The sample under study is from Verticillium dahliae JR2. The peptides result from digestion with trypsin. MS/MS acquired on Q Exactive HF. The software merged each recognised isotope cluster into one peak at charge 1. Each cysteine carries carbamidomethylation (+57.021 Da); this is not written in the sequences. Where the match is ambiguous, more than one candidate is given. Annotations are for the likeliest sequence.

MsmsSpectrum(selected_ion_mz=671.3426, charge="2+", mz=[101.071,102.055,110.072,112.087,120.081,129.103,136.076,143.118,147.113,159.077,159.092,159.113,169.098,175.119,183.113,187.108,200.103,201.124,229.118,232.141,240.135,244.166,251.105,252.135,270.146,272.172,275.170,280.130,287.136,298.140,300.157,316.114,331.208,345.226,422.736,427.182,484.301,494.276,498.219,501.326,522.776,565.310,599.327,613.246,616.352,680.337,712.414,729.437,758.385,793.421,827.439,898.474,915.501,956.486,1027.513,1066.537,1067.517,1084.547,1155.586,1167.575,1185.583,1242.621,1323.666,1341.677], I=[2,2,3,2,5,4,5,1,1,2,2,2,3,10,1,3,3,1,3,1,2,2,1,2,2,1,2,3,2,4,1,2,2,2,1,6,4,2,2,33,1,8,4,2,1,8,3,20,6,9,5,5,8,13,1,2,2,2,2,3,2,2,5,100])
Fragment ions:
- 175.119: y1 +R
- 232.141: y2 +G
- 331.208: y3 +V
- 494.276: y4 +Y
- 565.310: y5 +A
- 680.337: y6 +D
- 793.421: y7 +L
- 956.486: y8 +Y
- 1084.547: y9 +Q
- 1155.586: y10 +A
- 1242.621: y11 +S
- 187.108: b2 +VS
- 1167.575: b11
- 1066.537: y9-18
- 1067.517: y9-17
- 169.098: b2-18
- 240.135: b3-18
- 159.113: a2
- 1341.677: precursor
- 287.136: SAQ internal
- 300.157: LDA internal
- 101.071: imm Q
- 112.087: imm R-17
- 136.076: imm Y
Possible sequences: {"VSAQYLDAYVGR": "99%"}
Modified residues: none | Elemental formula: C60H92N16O19 | Calculated mass: 1340.6725 Da | Intensity explained: 54% | Bonds covered: 11 of 11 | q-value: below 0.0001 | Protein match: Replication factor A protein 3 (BJF96_g6173, A0A2J8EVL9) | Position in protein: 10-21 | Protein's organism: Verticillium dahliae | Measured neutral mass: 1340.671 Da